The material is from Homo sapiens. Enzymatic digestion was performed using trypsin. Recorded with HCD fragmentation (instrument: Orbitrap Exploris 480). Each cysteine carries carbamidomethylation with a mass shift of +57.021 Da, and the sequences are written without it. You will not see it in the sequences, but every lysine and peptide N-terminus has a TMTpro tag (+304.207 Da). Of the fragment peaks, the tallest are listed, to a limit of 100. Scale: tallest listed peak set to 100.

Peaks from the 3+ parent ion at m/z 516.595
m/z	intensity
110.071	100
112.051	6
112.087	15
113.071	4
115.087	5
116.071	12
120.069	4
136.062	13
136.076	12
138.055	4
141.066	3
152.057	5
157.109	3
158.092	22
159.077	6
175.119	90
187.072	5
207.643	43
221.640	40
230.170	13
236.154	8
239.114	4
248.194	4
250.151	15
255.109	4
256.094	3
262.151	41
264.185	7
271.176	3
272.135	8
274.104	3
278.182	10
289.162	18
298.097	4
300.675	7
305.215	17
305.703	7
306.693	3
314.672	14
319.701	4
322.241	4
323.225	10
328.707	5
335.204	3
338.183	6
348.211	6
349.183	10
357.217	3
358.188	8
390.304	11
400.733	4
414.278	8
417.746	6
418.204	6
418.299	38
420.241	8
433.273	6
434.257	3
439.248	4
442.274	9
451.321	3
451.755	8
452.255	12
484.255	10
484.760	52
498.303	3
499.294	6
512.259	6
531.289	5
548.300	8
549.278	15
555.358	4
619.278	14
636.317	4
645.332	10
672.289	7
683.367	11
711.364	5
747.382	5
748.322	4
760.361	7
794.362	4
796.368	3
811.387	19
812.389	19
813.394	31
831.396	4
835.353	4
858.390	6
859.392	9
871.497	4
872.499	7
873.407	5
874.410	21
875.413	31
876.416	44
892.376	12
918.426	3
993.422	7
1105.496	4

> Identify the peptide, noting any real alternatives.
LHTGSEGQGDSR
ID confidence: 99%

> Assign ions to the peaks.
y1 175.12
y2 262.15
y6 619.28
y7 748.32
y8 835.35
y9 892.38
y10 993.42
b1 418.30
b2 555.36
b2^2+ 278.18
b3^2+ 328.71
b4^2+ 357.22
b5^2+ 400.73
y1-H2O 157.11
y1-NH3 158.09
b3-H2O^2+ 319.70
b4-H2O^2+ 348.21
b7-H2O^2+ 484.76
b8-NH3^2+ 549.28
a1 390.30
int. GSE-H2O 256.09
int. GSE 274.10
Imm-H 110.07
Imm-R-NH3 112.09
whole tag 305.22

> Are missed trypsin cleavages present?
None present.

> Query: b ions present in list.
b1, b2, b3, b4 and b5.

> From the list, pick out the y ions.
y1, y2, y6, y7, y8, y9 and y10.